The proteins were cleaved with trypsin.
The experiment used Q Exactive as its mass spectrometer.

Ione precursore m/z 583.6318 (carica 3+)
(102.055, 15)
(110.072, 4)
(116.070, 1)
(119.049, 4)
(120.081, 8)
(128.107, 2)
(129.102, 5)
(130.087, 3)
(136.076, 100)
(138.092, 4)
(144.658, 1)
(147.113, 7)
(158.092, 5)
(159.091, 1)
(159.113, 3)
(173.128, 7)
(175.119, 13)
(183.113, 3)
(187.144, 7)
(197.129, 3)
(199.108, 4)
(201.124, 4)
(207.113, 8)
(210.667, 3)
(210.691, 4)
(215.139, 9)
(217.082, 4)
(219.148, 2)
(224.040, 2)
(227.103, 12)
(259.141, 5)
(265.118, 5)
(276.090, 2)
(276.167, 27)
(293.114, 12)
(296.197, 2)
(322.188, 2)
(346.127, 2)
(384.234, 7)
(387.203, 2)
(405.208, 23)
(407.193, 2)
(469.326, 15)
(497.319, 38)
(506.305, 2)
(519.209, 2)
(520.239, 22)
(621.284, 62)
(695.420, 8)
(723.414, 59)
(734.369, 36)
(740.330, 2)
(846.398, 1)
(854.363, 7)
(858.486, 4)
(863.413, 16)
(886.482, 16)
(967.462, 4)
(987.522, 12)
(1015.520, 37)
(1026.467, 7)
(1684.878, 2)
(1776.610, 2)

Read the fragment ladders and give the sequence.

Neutral mass 1747.874 Da (precursor m/z 583.6318, 3+).

From the C-terminus, the y series, with water plus one proton (19.018) as its origin:
y1 175.119: +156.101 = R
y2 276.167: +101.048 = T
y3 405.208: +129.041 = E
y4 520.239: +115.031 = D
y5 621.284: +101.045 = T
y6 734.369: +113.085 = L/I
y7 863.413: +129.044 = E
y8 1026.467: +163.054 = Y
Going from the last y ion to the whole peptide (MH+): 722.41 = a gap of unknown composition

Reading the b ions from the N-terminus, with a proton (1.007) as the start:
b? 384.234: +383.227 = a gap of unknown composition
b? 497.319: +113.085 = L/I
b? 723.414: +226.095 = maybe E + P; order not shown
b? 886.482: +163.068 = Y
b? 1015.520: +129.038 = E

Reading, N- to C-terminus: [383.227]L[226.095]YELTDETR (unresolved stretches are given as masses). Any L could be I.

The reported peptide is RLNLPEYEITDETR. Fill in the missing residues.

Gap 383.227 -> RLN (383.228)
Gap 226.095 -> PE (226.095)
Whole peptide: calculated 1747.874 Da, measured 1747.874.

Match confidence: 99%
Interpreted peaks: Y immonium at 136.08, y5 at 621.28, b6 at 723.41, b4 at 497.32, b8 at 1015.52, y6 at 734.37, y2 at 276.17, y3 at 405.21, y4 at 520.24, y7 at 863.41, b7 at 886.48, E immonium at 102.06, a4 at 469.33, y1 at 175.12, a8 at 987.52, int EY at 293.11, int PE at 227.10, int IT at 215.14, a6 at 695.42, int IT-CO at 187.14, b3 at 384.23, y8 at 1026.47, int EY-CO at 265.12, y2-NH3 at 259.14, y1-NH3 at 158.09, a7 at 858.49, int TD at 217.08, int PE-CO at 199.11, int IT-H2O at 197.13, y3-H2O at 387.20, int TDE at 346.13, int PEYE at 519.21